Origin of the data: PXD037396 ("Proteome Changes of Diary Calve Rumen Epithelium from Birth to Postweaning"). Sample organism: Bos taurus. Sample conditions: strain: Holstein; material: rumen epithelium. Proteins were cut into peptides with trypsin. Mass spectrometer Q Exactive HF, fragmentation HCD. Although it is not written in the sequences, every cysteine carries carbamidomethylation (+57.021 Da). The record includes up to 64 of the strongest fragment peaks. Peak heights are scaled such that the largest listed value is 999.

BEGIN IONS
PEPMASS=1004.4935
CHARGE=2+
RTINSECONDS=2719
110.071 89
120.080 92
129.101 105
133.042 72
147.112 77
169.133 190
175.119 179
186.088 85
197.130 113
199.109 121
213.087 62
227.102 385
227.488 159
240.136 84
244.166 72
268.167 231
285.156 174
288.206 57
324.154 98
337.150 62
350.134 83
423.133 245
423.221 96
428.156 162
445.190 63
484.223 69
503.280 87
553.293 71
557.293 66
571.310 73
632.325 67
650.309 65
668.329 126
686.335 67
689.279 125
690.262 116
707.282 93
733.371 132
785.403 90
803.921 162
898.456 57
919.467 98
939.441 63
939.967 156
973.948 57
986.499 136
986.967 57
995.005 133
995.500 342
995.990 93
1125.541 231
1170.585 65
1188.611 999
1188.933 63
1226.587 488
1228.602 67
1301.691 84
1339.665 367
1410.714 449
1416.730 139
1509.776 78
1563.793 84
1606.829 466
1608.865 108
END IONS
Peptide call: QGVCFDIPTASVTEVQEK
Confidence: firm, 99%
PTMs: only the fixed ones
Calculated monoisotopic mass: 2006.9619 Da
Mass error: +5.2 ppm
Explained intensity: 35%
Backbone bonds with an ion: 11 of 17
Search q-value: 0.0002
Source protein: Nucleolar RNA helicase 2 (DDX21, A4FV23)
Residues: 680-697
Organism: Bos taurus
Neutral mass: 2006.972 Da
Fragment matches: 120.080 is imm(F), 129.101 is y1-H2O, 133.042 is imm(C(cam)), 147.112 is y1, 186.088 is b2, 285.156 is b3, 423.133 is internal CFD, 428.156 is b4-NH3, 445.190 is b4, 503.280 is y4, 557.293 is internal PTASVT, 632.325 is y5, 689.279 is b6-H2O, 690.262 is b6-NH3, 707.282 is b6, 733.371 is y6, 919.467 is y8, 995.990 is parent-NH3^2+, 1170.585 is y11-H2O, 1188.611 is y11, 1301.691 is y12, 1416.730 is y13, 1563.793 is y14